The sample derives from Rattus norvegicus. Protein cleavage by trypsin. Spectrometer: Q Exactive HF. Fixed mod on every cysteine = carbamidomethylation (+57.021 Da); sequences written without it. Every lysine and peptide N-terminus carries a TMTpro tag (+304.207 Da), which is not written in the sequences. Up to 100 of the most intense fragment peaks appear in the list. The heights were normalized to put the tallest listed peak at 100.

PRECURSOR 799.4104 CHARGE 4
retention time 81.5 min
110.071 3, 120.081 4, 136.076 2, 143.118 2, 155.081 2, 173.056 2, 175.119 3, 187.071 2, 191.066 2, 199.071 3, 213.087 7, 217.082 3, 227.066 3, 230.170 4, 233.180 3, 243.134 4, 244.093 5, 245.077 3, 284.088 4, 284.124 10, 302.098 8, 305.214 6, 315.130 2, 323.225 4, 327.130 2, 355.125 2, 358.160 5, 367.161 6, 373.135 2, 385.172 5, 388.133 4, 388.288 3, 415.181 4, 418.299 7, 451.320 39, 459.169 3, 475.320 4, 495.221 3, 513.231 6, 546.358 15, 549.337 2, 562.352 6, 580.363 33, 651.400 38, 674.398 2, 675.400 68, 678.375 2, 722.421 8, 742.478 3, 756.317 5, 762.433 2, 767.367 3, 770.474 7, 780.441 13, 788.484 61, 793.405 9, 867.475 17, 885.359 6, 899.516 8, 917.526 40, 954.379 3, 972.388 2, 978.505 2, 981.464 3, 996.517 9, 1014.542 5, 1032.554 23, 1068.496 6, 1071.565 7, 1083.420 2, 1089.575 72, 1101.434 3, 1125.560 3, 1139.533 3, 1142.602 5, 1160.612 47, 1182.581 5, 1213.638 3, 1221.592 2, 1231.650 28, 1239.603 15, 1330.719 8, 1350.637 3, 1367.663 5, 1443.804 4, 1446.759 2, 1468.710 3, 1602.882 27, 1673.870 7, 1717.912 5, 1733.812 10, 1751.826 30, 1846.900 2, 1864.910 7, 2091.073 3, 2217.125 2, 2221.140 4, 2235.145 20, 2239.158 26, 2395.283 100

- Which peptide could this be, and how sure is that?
  LGAELEDGAAVLPDATQGGEESEAEK
Confidence: 0.99

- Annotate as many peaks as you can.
  173.056: internal DG | 187.071: internal DA | 199.071: internal ES-H2O | 213.087: internal PD | 217.082: internal ES | 227.066: internal ED-H2O | 243.134: internal EL | 244.093: internal DGA | 245.077: internal ED | 284.088: internal EDG-H2O | 284.124: internal PDA | 302.098: internal EDG | 305.214: whole tag | 315.130: internal DGAA | 358.160: internal LED | 373.135: internal EDGA | 385.172: internal PDAT | 415.181: internal LEDG | 418.299: b1+ | 451.320: y1+ | 475.320: b2+ | 513.231: internal PDATQ | 546.358: b3+ | 562.352: y2-H2O+ | 580.363: y2+ | 651.400: y3+ | 675.400: b4+ | 762.433: y4-H2O+ | 770.474: b5-H2O+ | 780.441: y4+ | 788.484: b5+ | 867.475: y5+ | 899.516: b6-H2O+ | 917.526: b6+ | 978.505: y6-H2O+ | 996.517: y6+ | 1014.542: b7-H2O+ | 1032.554: b7+ | 1071.565: b8-H2O+ | 1089.575: b8+ | 1125.560: y7+ | 1142.602: b9-H2O+ | 1160.612: b9+ | 1182.581: y8+ | 1213.638: b10-H2O+ | 1221.592: y9-H2O+ | 1231.650: b10+ | 1239.603: y9+ | 1330.719: b11+ | 1350.637: y10-NH3+ | 1367.663: y10+ | 1443.804: b12+ | 1468.710: y11+ | 1733.812: y14-H2O+ | 1751.826: y14+ | 1846.900: y15-H2O+ | 1864.910: y15+

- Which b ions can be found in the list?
  b1, b2, b3, b4, b5, b6, b7, b8, b9, b10, b11 and b12.

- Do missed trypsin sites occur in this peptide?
  No missed cleavages.

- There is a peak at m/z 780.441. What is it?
  Identity of m/z 780.441: y4+ - the last 4 residues (EAEK), charge 1+.

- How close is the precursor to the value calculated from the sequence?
  The calculated value is m/z 799.4104, and the resulting error is 0.0 ppm.